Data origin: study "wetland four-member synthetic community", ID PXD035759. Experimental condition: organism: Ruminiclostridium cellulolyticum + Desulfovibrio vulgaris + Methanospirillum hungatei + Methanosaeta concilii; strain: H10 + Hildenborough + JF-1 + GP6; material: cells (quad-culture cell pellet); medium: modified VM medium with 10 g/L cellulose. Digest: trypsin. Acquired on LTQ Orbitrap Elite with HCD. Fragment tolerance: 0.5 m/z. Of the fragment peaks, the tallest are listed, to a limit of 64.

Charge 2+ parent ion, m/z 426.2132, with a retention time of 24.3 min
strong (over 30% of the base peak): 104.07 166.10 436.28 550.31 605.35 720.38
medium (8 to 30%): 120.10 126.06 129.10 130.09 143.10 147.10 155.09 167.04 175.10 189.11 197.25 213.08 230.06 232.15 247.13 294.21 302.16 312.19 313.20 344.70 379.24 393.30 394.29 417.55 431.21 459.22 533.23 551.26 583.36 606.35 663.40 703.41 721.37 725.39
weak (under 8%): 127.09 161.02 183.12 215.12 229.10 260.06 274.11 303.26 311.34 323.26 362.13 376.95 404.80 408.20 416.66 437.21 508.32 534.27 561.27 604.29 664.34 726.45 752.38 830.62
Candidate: MGINGFGR 0.99
Chemical formula: C36H58N12O10S; Calculated mass: 850.4120 Da; Error: -0.1 ppm; Intensity explained: 42%; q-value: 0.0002; Source protein: Glyceraldehyde-3-phosphate dehydrogenase (Ccel_2275, B8I4V8); Protein positions: 5-12; Order taken from the database: none
Peak identities:
y5 550.31
y7 720.38
y4 436.28
y5 iso1 551.26
b2 189.11
y7 iso1 721.37
y6 663.40
y5-17 533.23
y3 379.24
imm. F 120.10
y2 232.15
y1 175.10
b3 302.16
y7-17 703.41
y4 iso1 437.21
y5-17 iso1 534.27
a2 161.02
y2-17 215.12
y6 iso1 664.34
a3 274.11
y3-17 362.13